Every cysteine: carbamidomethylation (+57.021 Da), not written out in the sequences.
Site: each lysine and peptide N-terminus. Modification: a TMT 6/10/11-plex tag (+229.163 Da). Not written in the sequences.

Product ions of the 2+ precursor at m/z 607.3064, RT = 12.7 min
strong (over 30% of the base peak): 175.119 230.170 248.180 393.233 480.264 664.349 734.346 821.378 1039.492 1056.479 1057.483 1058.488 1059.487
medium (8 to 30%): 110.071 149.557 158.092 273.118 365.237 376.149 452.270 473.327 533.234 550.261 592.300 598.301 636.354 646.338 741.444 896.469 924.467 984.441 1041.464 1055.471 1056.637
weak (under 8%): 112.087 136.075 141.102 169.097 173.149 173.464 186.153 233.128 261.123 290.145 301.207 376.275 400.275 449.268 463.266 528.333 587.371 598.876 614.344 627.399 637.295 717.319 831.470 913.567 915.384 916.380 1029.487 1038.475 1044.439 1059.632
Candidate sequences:
- YSPSPYDR: 99%
Modifications: only the fixed ones | Calculated mass: 1212.5978 Da | Precursor error: +0.4 ppm | Backbone bonds with an ion: 6 of 7 | Precursor neutral mass: 1212.598 Da | Residues the ladder does not order: P5-Y6
Annotated peaks: 175.12 y1 +R; 290.15 y2 +D; 550.26 y4 +PY; 637.30 y5 +S; 734.35 y6 +P; 821.38 y7 +S; 393.23 b1 +Y; 480.26 b2 +S; 664.35 b4 +PS; 924.47 b6 +PY; 1039.49 b7 +D; 158.09 y1-NH3; 273.12 y2-NH3; 533.23 y4-NH3; 717.32 y6-NH3; 646.34 b4-H2O; 365.24 a1; 452.27 a2; 636.35 a4; 896.47 a6; 598.30 prec-H2O++; 233.13 int. PY-CO; 261.12 int. PY; 376.15 int. PYD; 112.09 Imm-R-NH3; 136.08 Imm-Y; 230.17 cleaved tag

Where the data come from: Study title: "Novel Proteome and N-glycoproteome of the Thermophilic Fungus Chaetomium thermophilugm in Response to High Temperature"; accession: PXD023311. The sample derives from Thermochaetoides thermophila. Enzymatic digestion was performed using trypsin. Instrument: Q Exactive Plus (fragmentation by HCD).